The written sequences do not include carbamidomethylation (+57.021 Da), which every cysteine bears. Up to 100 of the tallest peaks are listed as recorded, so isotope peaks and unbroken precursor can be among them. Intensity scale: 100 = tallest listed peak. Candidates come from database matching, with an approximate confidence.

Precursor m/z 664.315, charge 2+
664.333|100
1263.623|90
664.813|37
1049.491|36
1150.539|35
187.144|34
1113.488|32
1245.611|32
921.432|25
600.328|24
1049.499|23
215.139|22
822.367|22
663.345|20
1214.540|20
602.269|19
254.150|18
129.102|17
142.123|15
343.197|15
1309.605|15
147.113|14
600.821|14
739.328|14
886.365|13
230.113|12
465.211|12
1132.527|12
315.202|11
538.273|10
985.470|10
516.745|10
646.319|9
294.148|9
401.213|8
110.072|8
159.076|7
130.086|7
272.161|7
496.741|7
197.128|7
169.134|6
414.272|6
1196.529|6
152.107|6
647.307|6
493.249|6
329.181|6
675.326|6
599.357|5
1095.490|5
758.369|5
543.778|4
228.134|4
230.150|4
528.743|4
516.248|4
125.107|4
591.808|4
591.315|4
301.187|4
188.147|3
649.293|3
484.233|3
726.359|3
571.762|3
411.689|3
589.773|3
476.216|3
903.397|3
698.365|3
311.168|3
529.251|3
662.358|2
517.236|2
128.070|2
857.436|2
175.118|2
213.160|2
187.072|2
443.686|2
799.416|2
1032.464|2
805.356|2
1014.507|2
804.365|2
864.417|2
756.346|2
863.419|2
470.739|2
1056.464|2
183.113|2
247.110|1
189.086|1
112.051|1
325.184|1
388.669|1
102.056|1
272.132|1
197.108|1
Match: LTGAVM[+15.9949]HHGNM[+15.9949]K 0.99
PTMs: oxidation on M6 and oxidation on M11
Calculated mass: 1326.6173 Da
Matched intensity: 47%
Cleavages seen: 10 of 11
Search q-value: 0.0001
Protein match: Myosin heavy chain, fast skeletal muscle (myhb, F1QVX3)
Species: Danio rerio
Neutral mass: 1326.615 Da
Marked peaks:
- 110.072: immonium H
- 129.102: y1-H2O
- 130.086: y1-NH3
- 147.113: y1
- 187.144: a2
- 188.147: a2+i
- 197.128: b2-H2O
- 215.139: b2
- 228.134: internal-GAV
- 230.113: internal-TGA
- 230.150: y2-CH4SO
- 254.150: b3-H2O
- 272.161: b3
- 294.148: y2
- 315.202: a4
- 325.184: b4-H2O
- 329.181: internal-TGAV
- 343.197: b4
- 401.213: y4-CH4SO
- 411.689: y7-CH4SO(2+)
- 443.686: y7(2+)
- 465.211: y4
- 496.741: y9-CH4SO(2+)
- 528.743: y9(2+)
- 538.273: y5-CH4SO
- 602.269: y5
- 662.358: b7-CH4SO
- 675.326: y6-CH4SO
- 698.365: a7
- 726.359: b7
- 739.328: y6
- 799.416: b8-CH4SO
- 822.367: y7-CH4SO
- 863.419: b8
- 864.417: b8+i
- 886.365: y7
- 921.432: y8-CH4SO
- 1049.491: y10-CH4SO
- 1056.464: y9
- 1113.488: y10
- 1150.539: y11-CH4SO
- 1196.529: y11-H2O
- 1214.540: y11

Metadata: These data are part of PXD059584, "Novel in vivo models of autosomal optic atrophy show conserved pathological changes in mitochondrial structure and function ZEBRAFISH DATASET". This one is from Danio rerio. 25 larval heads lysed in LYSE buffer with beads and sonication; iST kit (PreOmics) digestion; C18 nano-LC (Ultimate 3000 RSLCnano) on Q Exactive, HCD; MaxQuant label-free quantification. Sample details: material: larval heads. Protein digestion was performed with trypsin. Measured on Q Exactive. These are deconvoluted peaks, so an ion of higher charge, the precursor included, can appear at its 1+ m/z.